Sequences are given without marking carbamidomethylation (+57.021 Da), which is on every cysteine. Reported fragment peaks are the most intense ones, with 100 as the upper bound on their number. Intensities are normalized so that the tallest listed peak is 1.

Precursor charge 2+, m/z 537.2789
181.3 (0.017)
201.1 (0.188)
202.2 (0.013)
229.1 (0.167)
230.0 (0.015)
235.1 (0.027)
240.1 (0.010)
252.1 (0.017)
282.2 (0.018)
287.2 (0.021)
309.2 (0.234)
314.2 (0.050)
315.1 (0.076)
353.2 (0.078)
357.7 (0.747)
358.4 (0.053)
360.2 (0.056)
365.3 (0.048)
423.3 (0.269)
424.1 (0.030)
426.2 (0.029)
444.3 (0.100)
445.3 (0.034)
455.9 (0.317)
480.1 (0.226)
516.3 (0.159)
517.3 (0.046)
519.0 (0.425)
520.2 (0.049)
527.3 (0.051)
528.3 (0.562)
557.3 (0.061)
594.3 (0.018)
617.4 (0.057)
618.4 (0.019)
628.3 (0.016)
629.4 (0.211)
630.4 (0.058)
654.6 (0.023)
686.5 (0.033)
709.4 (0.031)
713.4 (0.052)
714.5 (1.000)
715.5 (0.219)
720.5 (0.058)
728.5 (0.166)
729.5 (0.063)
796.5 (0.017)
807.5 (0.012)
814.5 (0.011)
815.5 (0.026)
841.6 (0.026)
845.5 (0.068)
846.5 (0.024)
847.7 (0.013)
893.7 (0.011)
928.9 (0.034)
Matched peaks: 201.1 a2; 229.1 b2; 235.1 y2-NH3; 252.1 y2; 309.2 y5(2+); 357.7 y6(2+); 360.2 b3; 365.3 y3; 423.3 y7(2+); 480.1 y8(2+) or y4; 528.3 parent-H2O(2+); 594.3 b5; 617.4 y5; 618.4 y5 13C; 709.4 b6; 714.5 y6; 715.5 y6 13C; 845.5 y7; 846.5 y7 13C
First choice: DLMPHDLAR[Label:13C(6)] 99%
Chemical formula: C39[13C]6H74N14O14S | Theoretical neutral mass: 1072.5431 Da | Explained intensity: 62% | Cleavages seen: 6 of 8 | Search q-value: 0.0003 | Protein match: Trifunctional enzyme subunit beta, mitochondrial (HADHB, P55084) | Location: 73-81 | Species: Homo sapiens | Observed mass: 1072.543 Da

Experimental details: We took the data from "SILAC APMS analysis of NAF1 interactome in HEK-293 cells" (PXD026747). Sample origin: Homo sapiens. Sample details: strain: Flp-In T-REx 293; material: cells; time: 3 h induction. Digestion: trypsin. Instrument for these spectra: LTQ Orbitrap Elite. Fragment tolerance: 0.5 m/z.